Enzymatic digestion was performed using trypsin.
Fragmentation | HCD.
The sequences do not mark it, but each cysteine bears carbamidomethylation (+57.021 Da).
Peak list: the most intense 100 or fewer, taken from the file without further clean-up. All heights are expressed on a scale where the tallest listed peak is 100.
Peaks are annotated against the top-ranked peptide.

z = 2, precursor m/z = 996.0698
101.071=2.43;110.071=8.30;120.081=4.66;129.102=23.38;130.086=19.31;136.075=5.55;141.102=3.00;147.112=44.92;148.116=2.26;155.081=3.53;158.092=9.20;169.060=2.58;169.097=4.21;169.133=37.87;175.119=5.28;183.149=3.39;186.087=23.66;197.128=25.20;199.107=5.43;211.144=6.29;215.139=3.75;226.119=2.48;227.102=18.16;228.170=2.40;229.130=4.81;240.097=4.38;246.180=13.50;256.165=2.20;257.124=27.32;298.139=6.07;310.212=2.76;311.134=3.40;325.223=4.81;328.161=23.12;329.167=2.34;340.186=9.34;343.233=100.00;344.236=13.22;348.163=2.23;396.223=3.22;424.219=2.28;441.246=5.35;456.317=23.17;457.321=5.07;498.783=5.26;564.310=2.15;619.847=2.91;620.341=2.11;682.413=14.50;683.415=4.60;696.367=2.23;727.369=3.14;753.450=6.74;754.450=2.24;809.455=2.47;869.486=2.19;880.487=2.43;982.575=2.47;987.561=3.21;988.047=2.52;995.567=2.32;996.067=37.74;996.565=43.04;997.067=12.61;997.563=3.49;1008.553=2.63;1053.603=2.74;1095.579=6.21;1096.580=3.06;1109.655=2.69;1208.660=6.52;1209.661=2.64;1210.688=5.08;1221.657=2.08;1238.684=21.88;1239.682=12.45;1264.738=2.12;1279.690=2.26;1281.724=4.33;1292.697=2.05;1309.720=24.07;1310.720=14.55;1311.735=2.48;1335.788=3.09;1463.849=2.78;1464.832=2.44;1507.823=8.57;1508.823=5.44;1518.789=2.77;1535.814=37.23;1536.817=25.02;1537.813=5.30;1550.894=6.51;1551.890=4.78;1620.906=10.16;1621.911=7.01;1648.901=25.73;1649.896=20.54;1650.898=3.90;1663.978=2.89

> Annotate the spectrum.
ion	m/z
y1+	147.112
y2+	246.180
y3+	343.233
y4+	456.317
y6+	682.413
y7+	753.450
y12+	1335.788
y13+	1463.849
y14+	1550.894
y15+	1663.978
b2+	186.087
b3+	257.124
b4+	328.161
b5+	441.246
b8+	727.369
b10++	498.783
b12+	1238.684
b12++	619.847
b13+	1309.720
b15+	1535.814
b16+	1648.901
y1-H2O+	129.102
y1-NH3+	130.086
y2-H2O+	228.170
y3-H2O+	325.223
b2-NH3+	169.060
b3-NH3+	240.097
b4-NH3+	311.134
b5-NH3+	424.219
b12-NH3+	1221.657
b13-NH3+	1292.697
b15-NH3+	1518.789
a2+	158.092
a3+	229.130
a12+	1210.688
a13+	1281.724
a15+	1507.823
a16+	1620.906
precursor-NH3++	987.561
precursor++	996.067
internal AP-CO	141.102
internal AP	169.097
internal PV-CO	169.133
internal LP-CO	183.149
internal PV	197.128
internal PE-CO	199.107
internal LP	211.144
internal PE	227.102
internal AAL	256.165
internal EAP	298.139
internal LPV	310.212
internal PEL	340.186
immonium Q	101.071
y1+ isotope	148.116
b4+ isotope	329.167
y3+ isotope	344.236
y4+ isotope	457.321
y6+ isotope	683.415
y7+ isotope	754.450
precursor++ isotope	996.565
precursor++ 2nd isotope	997.067
precursor++ 3rd isotope	997.563
b12+ isotope	1239.682
b13+ isotope	1310.720
b13+ 2nd isotope	1311.735
a15+ isotope	1508.823
b15+ isotope	1536.817
b15+ 2nd isotope	1537.813
y14+ isotope	1551.890
a16+ isotope	1621.911
b16+ isotope	1649.896
b16+ 2nd isotope	1650.898

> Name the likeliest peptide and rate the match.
{"NAAALSQALRLEAPELPVK": "confident, 99%"}